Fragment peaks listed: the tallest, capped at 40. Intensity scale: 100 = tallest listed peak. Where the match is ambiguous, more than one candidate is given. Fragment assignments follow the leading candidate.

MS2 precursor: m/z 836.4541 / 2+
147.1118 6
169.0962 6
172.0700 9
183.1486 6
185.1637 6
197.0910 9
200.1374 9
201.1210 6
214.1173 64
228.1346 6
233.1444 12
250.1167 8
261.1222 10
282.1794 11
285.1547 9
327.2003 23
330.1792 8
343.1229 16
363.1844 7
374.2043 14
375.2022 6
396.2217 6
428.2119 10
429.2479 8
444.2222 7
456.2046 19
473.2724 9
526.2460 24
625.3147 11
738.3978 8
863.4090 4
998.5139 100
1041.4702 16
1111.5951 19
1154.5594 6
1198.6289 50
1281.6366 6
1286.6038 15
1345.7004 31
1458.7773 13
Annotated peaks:
y1: 147.1118
y3: 363.1844
y4: 526.2460
y5: 625.3147
y6: 738.3978
y8: 998.5139
y9: 1111.5951
y10: 1198.6289
y11: 1345.7004
y12: 1458.7773
b2: 214.1173
b3: 327.2003
b2-NH3: 197.0910
internal NL-CO: 200.1374
internal SL: 201.1210
internal NL: 228.1346
internal PY: 261.1222
internal LPY: 374.2043
internal NLF: 375.2022
internal PYLV: 473.2724
Best hit: VNLFSLPYLVYSEK - high
Modified residues: none; Calculated mass: 1670.8920 Da; Error: +1.0 ppm; Neutral mass: 1670.894 Da

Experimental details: Sample origin: Arabidopsis thaliana. Protease: trypsin.